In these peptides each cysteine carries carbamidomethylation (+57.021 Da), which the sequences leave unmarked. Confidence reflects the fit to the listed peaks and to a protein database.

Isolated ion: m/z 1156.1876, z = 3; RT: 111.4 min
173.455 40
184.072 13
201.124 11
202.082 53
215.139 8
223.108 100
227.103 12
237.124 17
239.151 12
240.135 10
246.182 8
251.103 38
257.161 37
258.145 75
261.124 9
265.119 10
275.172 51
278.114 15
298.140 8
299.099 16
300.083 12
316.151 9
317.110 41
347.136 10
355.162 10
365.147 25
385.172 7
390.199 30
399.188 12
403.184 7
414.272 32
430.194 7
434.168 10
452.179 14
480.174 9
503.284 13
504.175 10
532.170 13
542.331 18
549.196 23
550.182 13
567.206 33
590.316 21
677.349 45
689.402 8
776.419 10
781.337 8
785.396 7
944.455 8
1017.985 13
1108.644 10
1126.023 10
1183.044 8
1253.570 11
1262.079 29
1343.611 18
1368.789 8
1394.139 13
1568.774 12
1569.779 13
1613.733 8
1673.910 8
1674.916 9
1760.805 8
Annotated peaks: int. NS-H2O at 184.072, int. SL at 201.124, int. NS at 202.082, int. IT at 215.139, a2 at 223.108, int. TY-CO at 237.124, b2 at 251.103, y2-H2O at 257.161, y2-NH3 at 258.145, int. TY at 265.119, y2 at 275.172, int. YN at 278.114, int. SDI-H2O at 298.140, int. NSD-H2O at 299.099, int. SDI at 316.151, int. NSD at 317.110, b3-H2O at 347.136, b3 at 365.147, y3 at 390.199, int. SSLD at 403.184, int. NSDI at 430.194, b4-H2O at 434.168, b4 at 452.179, int. YNSD at 480.174, y4 at 503.284, b5-H2O at 549.196, b5-NH3 at 550.182, b5 at 567.206, y5 at 590.316, y6 at 677.349, y7 at 776.419, b7 at 781.337, y16++ at 944.455, y17++ at 1017.985, y19++ at 1126.023, y20++ at 1183.044, y22-NH3++ at 1253.570, y22++ at 1262.079, y23++ at 1343.611, y24++ at 1394.139, y13 at 1568.774, y13 M+1 at 1569.779
Proposed peptide: SYNSDITYGTNSEFGFDYLRDNMVSSLDQK [99%]
Modifications: none | Theoretical neutral mass: 3465.5307 Da | Precursor mass error: +3.0 ppm | Share of listed intensity explained: 77% | Bond coverage: 18 of 29 | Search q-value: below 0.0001 | Source protein: Protein translocase subunit SecA (secA, Q8RI93) | Precursor neutral mass: 3465.541 Da | Stretches of unproven order: S1-Y2, G9-T10, S12-E13, G15-D17, Y18-M23, Q29-K30

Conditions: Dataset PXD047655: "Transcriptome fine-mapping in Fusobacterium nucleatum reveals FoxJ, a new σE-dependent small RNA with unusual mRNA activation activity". This sample is of Fusobacterium nucleatum subsp. nucleatum ATCC 23726 origin. Conditions of this sample: strain: ATCC 23726; material: cells; genome: NZ_CP028109.1. Digested with trypsin. Mass spectrometer Orbitrap Fusion, fragmentation HCD.